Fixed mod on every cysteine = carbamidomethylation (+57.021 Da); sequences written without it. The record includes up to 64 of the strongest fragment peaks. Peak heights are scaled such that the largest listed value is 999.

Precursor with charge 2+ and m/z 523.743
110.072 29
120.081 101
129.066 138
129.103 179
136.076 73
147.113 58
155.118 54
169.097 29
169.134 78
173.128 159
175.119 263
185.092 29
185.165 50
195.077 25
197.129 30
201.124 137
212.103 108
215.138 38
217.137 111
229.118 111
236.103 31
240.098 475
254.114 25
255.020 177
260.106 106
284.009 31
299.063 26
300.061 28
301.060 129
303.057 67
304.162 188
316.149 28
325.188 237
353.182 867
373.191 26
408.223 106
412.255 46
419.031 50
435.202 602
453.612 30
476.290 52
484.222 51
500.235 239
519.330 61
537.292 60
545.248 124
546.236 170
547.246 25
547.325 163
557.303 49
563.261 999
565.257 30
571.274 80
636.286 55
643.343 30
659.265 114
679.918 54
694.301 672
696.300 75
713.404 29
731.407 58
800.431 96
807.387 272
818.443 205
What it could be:
- [Gln->pyro-Glu]-QQLMQMER (confidence 0.99)
Elemental formula: C42H71N13O14S2
Share of listed intensity explained: 58%
Bond coverage: 6 of 7
Organism: Homo sapiens
Order not fixed by the main ion series: Q1-Q2
Fragment matches: {"563.261": "y4", "353.182": "b3", "694.301": "y5", "435.202": "y3", "240.098": "b2", "807.387": "y6", "175.119": "y1", "325.188": "a3", "304.162": "y2", "546.236": "y4-NH3", "545.248": "y4-H2O", "212.103": "a2", "260.106": "int(MQ)", "484.222": "b4", "373.191": "int(QLM)"}

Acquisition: The sample material stems from Homo sapiens. The proteins underwent trypsin digestion. Peptides were fragmented with HCD.